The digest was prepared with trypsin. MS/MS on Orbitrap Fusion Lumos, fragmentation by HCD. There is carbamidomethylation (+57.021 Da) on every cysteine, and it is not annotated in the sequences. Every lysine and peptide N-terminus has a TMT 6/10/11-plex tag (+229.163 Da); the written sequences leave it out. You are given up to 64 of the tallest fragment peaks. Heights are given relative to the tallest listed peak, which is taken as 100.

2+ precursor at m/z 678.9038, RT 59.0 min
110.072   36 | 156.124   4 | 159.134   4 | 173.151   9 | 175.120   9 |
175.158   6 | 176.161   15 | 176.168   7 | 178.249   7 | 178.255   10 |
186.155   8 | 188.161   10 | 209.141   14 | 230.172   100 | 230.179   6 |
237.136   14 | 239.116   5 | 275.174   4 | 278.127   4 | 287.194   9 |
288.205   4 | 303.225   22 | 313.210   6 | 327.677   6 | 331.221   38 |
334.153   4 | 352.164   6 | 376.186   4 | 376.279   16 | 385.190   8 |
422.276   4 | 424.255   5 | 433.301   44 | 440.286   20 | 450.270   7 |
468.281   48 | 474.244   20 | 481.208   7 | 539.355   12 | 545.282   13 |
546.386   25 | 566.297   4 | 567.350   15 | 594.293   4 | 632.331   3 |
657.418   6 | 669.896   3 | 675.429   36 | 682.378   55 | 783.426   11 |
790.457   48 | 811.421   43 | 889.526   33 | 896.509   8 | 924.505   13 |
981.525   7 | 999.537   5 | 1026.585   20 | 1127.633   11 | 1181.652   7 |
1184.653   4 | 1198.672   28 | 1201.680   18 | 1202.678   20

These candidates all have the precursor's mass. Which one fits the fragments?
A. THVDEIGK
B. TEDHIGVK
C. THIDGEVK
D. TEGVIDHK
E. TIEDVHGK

A, peptide THVDEIGK. Counting the matched b and y ions gives 14 for A, 4 for B, 6 for C, 4 for D and 6 for E.

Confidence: 99%
Fragment annotation: 376.279 -> y1+; 433.301 -> y2+; 546.386 -> y3+; 675.429 -> y4+; 790.457 -> y5+; 889.526 -> y6+; 1026.585 -> y7+; 331.221 -> b1+; 468.281 -> b2+; 567.350 -> b3+; 682.378 -> b4+; 811.421 -> b5+; 924.505 -> b6+; 981.525 -> b7+; 657.418 -> y4-H2O+; 450.270 -> b2-H2O+; 303.225 -> a1+; 440.286 -> a2+; 539.355 -> a3+; 783.426 -> a5+; 896.509 -> a6+; 669.896 -> precursor-H2O++; 209.141 -> internal HV-CO; 237.136 -> internal HV; 352.164 -> internal HVD; 481.208 -> internal HVDE; 110.072 -> immonium H; 230.172 -> cleaved tag